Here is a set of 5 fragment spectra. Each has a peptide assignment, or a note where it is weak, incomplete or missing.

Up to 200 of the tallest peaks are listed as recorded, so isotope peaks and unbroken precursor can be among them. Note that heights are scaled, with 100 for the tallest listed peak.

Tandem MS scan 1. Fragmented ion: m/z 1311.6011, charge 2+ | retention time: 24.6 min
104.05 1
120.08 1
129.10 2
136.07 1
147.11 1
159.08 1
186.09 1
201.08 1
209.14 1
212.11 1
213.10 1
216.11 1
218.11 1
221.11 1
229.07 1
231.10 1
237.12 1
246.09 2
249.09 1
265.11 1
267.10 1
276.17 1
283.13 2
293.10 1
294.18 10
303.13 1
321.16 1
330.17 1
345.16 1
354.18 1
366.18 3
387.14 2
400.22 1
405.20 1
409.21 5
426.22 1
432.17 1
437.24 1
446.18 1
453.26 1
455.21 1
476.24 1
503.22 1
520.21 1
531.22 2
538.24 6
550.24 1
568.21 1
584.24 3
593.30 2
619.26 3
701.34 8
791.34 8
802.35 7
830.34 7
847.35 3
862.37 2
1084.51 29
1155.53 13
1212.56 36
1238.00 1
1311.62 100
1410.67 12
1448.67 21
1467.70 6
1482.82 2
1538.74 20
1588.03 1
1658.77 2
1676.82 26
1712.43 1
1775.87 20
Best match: unknown

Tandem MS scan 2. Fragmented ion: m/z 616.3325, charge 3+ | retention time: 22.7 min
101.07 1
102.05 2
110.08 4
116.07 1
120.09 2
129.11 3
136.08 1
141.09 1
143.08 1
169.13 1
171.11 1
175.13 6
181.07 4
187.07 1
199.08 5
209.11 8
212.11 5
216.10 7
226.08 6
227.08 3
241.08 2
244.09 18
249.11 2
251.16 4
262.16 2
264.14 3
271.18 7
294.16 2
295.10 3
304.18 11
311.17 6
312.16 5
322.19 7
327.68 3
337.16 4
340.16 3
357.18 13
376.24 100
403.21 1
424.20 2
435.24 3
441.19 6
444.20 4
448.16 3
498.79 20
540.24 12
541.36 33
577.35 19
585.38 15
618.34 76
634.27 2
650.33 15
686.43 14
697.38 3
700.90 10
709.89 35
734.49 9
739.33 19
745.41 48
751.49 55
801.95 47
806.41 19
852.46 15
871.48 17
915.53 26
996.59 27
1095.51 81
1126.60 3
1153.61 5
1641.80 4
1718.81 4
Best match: NELAQHLSSDPLPLRR selected as M+1
Confidence: fairly confident
PTMs: none | Residues the ladder does not order: N1-E2, Q5-H6, S8-D10, P11-L12, P13-R16
Identified fragments:
376.24  y6^2+
1095.51  b10
751.49  y6
745.41  y13^2+
801.95  y14^2+
709.89  y12^2+
541.36  y4
577.35  y10^2+
806.41  b7
244.09  b2
357.18  b3
700.90  y12-H2O^2+
734.49  y6-NH3
216.10  a2
271.18  y4^2+
226.08  b2-H2O
337.16  AQH internal
340.16  b3-NH3
102.05  E immonium
101.07  Q immonium

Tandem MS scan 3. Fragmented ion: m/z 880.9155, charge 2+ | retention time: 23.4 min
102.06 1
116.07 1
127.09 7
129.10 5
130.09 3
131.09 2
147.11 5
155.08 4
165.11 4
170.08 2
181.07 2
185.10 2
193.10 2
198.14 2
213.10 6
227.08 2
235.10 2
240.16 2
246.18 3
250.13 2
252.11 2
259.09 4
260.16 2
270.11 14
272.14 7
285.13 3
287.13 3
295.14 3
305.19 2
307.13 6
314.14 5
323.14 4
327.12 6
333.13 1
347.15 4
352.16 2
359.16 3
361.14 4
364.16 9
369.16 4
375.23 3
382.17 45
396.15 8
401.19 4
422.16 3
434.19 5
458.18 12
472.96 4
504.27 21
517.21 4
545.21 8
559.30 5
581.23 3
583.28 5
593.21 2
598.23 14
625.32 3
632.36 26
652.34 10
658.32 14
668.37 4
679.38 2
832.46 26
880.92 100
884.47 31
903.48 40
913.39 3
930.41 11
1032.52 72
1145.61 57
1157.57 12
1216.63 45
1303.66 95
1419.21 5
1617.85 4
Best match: none found

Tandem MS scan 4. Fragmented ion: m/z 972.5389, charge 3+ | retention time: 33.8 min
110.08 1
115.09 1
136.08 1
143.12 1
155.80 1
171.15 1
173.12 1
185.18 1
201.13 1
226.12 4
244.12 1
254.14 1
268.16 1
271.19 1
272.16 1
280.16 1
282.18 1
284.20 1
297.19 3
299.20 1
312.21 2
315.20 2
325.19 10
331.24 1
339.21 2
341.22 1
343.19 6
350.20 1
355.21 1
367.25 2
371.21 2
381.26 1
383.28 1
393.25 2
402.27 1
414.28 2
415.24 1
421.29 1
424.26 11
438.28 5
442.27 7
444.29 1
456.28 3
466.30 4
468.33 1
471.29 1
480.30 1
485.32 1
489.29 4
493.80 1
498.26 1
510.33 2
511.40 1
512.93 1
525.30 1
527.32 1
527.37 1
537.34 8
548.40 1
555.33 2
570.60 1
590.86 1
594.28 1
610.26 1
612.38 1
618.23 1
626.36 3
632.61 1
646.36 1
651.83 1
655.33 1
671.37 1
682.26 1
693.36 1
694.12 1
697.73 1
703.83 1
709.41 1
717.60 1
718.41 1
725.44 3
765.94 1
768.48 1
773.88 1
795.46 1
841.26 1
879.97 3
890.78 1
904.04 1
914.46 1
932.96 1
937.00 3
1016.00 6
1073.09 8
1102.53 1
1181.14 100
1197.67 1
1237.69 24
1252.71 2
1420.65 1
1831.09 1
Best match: GATVLLPAVFTSPIRPDVVQEVHSALAK
Confidence: fairly confident
PTMs: none | Residues the ladder does not order: G1-L5, P7-S12, P13-D17, V18-E21, L26-K28
Identified fragments:
1181.14  y22^2+
1237.69  y23^2+
424.26  b5-H2O
537.34  b6-H2O
442.27  b5
343.19  SALA internal
489.29  y5
725.44  y7
626.36  y6
879.97  y16^2+
555.33  b6
367.25  PIR internal
282.18  LPA internal
272.16  ATV internal
402.27  y4
268.16  PAV internal
415.24  PAVF internal
201.13  y2-NH3
331.24  y3
765.94  y14-H2O^2+
471.29  y5-H2O
590.86  y11^2+

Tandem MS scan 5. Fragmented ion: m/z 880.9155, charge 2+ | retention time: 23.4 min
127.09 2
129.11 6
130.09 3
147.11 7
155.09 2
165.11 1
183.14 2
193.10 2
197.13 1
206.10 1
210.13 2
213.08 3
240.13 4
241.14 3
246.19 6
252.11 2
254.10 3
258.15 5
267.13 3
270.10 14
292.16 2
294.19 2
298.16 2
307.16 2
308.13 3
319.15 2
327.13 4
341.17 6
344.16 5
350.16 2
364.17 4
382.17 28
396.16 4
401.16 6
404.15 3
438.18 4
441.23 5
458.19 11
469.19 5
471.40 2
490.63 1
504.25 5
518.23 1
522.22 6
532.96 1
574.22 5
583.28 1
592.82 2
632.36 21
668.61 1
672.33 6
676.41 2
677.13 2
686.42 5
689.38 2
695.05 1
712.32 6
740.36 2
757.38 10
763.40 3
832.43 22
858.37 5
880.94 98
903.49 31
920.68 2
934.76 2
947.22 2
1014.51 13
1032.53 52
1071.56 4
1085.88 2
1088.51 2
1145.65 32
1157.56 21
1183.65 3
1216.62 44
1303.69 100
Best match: GPDGMSALEAAEKDE[+14.0157]VK
Confidence: tentative
Could also be: GPDGMSALEAAEKD[+14.0157]EVK (doubtful); GPDGMSALEAAEK[+14.0157]DEVK (doubtful)
Identified fragments for the first candidate:
1303.69  y12
880.94  precursor^2+
1032.53  y9
1216.62  y11
1145.65  y10
903.49  y8
832.43  y7
632.36  y5
270.10  b3
1014.51  y9-H2O
458.19  b5
147.11  y1
129.11  y1-H2O
246.19  y2
858.37  b9
327.13  b4
213.08  PD internal
130.09  y1-NH3
155.09  b2
252.11  b3-H2O
127.09  a2

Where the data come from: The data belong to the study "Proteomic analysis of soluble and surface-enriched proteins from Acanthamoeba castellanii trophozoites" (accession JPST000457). Proteins were cut into peptides with trypsin.